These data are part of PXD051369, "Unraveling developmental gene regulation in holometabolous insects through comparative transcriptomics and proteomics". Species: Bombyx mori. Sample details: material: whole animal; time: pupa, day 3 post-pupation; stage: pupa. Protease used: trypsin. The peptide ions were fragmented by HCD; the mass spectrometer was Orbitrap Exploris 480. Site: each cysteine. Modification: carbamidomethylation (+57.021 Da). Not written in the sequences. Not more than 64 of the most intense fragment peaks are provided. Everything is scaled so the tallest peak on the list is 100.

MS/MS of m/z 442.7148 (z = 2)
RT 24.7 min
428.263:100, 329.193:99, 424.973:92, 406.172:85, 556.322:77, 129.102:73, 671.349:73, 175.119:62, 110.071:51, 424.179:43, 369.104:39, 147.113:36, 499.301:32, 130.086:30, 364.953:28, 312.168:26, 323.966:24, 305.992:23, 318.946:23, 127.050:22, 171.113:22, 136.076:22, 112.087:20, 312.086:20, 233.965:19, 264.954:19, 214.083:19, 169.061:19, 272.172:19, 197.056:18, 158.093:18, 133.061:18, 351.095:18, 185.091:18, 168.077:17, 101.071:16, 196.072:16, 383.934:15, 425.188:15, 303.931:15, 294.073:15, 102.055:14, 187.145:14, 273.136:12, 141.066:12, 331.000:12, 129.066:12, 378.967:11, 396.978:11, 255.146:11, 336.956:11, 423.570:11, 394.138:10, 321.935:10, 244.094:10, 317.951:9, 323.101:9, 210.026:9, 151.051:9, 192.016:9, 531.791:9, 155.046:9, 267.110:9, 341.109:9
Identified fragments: 112.087 (immonium R-17), 158.093 (y1-17), 175.119 (y1), 196.072 (b2-18), 197.056 (b2-17), 214.083 (b2), 244.094 (internal DGA), 255.146 (y2-17), 272.172 (y2), 312.086 (b3-17), 312.168 (y3-17), 329.193 (y3), 369.104 (b4-17), 428.263 (y4), 499.301 (y5), 556.322 (y6), 671.349 (y7)
What it could be:
- [Acetyl]-GNDGAVGPR: 75%